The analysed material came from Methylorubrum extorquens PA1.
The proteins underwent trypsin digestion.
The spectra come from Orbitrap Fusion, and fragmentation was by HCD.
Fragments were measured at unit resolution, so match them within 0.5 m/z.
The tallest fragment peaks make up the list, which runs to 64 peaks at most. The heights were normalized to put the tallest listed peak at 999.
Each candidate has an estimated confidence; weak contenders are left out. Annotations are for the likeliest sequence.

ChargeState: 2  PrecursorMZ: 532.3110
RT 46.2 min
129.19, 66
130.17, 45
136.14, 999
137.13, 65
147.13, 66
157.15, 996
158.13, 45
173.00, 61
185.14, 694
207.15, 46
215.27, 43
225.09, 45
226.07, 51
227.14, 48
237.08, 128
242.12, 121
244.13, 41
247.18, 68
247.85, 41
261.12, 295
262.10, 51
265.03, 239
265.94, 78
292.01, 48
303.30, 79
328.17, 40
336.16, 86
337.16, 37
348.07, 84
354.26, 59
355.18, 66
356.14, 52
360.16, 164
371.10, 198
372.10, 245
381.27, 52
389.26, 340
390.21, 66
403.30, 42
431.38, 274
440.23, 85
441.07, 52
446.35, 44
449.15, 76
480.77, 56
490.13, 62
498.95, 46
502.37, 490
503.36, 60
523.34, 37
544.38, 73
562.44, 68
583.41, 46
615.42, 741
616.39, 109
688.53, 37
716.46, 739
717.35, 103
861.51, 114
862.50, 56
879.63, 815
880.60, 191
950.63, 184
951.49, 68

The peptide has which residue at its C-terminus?
K, that is, lysine.

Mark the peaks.
y1 at 147.13 | y2 at 261.12 | y3 at 389.26 | y4 at 502.37 | y5 at 615.42 | y6 at 716.46 | y7 at 879.63 | y7²⁺ at 440.23 | y8 at 950.63 | b2 at 185.14 | b3 at 348.07 | b5 at 562.44 | y1-H2O at 129.19 | y2-NH3 at 244.13 | y7-H2O at 861.51 | b5-H2O at 544.38 | a2 at 157.15 | y7-H2O²⁺ or b4-H2O at 431.38 | parent-H2O²⁺ at 523.34 | imm Y at 136.14 | y3 13C at 390.21 | y4 13C at 503.36 | y5 13C at 616.39 | y6 13C at 717.35 | y7 13C at 880.60 | y8 13C at 951.49

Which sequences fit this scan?
LAYTLIQNK [secure, 99%]